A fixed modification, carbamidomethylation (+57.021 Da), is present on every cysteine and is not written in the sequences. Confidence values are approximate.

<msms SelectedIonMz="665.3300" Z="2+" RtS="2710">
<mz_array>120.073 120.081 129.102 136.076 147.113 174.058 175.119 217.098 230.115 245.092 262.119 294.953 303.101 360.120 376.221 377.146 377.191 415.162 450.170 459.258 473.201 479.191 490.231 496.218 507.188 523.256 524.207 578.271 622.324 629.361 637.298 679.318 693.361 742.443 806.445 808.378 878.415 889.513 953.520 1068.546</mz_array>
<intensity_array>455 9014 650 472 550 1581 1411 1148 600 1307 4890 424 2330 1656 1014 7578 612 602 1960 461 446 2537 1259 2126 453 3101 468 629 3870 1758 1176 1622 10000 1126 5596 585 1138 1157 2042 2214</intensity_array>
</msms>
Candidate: FNDFLAVM[+15.9949]TQK [near certain, 99%]
PTMs: oxidation on M8
Formula: C60H92N14O18S
Precursor mass error: +1.5 ppm
Explained intensity: 75%
Bond coverage: 8 of 10
Taxon: Homo sapiens
Observed mass: 1328.645 Da
Interpreted peaks: 120.081 (imm F), 129.102 (y(1)-H2O), 147.113 (y(1)), 230.115 (int(TQ)), 245.092 (b(2)-NH3), 262.119 (b(2)), 360.120 (b(3)-NH3), 376.221 (y(3)), 377.146 (b(3)), 459.258 (y(4)-CH4SO), 490.231 (int(NDFL)), 507.188 (b(4)-NH3), 523.256 (y(4)), 622.324 (y(5)), 629.361 (y(6)-CH4SO), 637.298 (b(5)), 693.361 (y(6)), 742.443 (y(7)-CH4SO), 806.445 (y(7)), 889.513 (y(8)-CH4SO), 953.520 (y(8)), 1068.546 (y(9))

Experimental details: Derived from Homo sapiens. Fragmentation = HCD.